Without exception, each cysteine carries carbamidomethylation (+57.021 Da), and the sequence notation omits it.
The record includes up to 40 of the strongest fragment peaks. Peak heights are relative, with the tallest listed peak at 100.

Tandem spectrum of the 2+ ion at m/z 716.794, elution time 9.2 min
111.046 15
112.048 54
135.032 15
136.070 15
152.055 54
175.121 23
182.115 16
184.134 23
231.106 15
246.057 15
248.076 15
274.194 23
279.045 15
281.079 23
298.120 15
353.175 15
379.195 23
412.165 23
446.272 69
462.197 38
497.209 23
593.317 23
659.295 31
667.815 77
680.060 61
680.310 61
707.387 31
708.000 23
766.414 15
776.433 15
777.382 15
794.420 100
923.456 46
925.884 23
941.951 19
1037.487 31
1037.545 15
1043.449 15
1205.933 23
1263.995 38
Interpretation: S(+79.97)NNNESNFTAVR
Confidence: 99%
Next best: none found
Modified residues: phosphorylation on S1; Intensity explained: 36%; Backbone bonds with an ion: 6 of 11; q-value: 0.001; Precursor neutral mass: 1431.573 Da; Order taken from the database: S1-N3, N7-F8, T9-V11
Peak labels:
- y1+, 175.121
- b3-H3PO4+, 298.120
- b4-H3PO4+, 412.165
- y4+, 446.272
- parent-H3PO4++, 667.815
- y6+, 707.387
- y7-NH3+, 777.382
- y7+, 794.420
- y8+, 923.456
- y9+, 1037.487

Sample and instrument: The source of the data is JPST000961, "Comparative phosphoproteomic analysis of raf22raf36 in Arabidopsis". The sample derives from Arabidopsis thaliana. Digestion was done with trypsin. The instrument in this experiment was TripleTOF 5600.